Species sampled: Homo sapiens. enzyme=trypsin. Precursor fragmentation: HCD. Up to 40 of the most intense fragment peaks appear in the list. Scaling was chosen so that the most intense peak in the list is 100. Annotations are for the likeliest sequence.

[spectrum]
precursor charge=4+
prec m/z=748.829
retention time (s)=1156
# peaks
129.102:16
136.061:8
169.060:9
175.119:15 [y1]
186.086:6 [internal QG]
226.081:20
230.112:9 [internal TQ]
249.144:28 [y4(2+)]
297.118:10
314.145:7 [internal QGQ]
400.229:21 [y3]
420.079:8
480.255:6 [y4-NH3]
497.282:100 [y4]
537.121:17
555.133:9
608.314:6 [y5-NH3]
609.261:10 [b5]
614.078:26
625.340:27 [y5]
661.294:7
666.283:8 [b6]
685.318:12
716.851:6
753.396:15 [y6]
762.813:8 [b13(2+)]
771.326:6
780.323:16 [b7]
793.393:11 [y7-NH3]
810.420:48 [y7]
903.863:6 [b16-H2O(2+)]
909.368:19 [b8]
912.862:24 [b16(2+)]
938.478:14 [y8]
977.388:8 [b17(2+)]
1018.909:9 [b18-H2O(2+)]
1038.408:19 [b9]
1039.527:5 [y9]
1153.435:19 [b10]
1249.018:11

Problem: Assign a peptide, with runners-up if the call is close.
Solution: [-17.0265]-QPREDGNEEDKENQGDETQGQQPPQR
Confidence in the match: 99%

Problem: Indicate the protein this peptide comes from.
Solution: Y-box-binding protein 1 (YBX1, P67809), residues 254 to 279.

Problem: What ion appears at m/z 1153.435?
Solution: m/z: 1153.435 | Ion: b10 | Description: the first 10 residues (QPREDGNEED), charge 1+